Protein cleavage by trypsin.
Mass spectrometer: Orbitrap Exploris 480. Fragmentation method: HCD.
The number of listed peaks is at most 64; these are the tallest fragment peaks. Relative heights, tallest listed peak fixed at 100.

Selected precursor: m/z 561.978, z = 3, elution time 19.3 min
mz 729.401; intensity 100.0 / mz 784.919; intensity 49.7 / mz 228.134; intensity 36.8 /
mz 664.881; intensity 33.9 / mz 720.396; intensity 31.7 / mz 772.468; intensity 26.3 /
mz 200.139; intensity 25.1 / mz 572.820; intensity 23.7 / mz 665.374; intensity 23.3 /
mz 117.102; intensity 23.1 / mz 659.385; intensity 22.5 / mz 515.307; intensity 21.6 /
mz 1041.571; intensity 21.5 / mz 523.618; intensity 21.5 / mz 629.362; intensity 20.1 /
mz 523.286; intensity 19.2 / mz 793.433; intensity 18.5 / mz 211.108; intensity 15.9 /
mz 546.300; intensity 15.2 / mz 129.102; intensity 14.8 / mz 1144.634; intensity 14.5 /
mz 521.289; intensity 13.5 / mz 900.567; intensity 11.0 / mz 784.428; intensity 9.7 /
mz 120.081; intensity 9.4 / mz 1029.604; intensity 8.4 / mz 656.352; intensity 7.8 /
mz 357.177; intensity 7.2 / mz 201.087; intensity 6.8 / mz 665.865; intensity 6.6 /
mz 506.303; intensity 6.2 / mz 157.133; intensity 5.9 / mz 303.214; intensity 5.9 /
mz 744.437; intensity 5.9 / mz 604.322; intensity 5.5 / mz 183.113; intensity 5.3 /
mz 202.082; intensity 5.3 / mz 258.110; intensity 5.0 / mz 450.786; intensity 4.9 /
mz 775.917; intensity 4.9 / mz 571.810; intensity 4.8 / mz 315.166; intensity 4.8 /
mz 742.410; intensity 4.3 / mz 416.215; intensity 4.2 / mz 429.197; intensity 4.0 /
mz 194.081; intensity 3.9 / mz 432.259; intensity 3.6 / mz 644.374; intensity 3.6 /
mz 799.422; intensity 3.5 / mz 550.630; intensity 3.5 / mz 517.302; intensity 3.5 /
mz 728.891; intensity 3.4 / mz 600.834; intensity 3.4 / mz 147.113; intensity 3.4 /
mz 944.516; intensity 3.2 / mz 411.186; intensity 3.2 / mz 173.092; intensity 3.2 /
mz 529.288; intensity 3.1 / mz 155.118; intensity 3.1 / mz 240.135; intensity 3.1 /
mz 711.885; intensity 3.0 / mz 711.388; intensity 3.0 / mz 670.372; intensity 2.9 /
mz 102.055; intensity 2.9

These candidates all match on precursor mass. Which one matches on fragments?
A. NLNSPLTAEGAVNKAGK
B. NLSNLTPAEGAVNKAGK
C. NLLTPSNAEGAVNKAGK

Choice B (NLSNLTPAEGAVNKAGK).

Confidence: probable
Fragment annotation:
Imm-E	102.06
y1-H2O	129.10
y1	147.11
a2	200.14
b2-NH3	211.11
b2	228.13
int. AEG	258.11
b3	315.17
int. EGAV	357.18
int. SNLT	416.22
y11++	521.29
y12++	571.81
y15++	728.89
y8	744.44
y10	944.52
y11	1041.57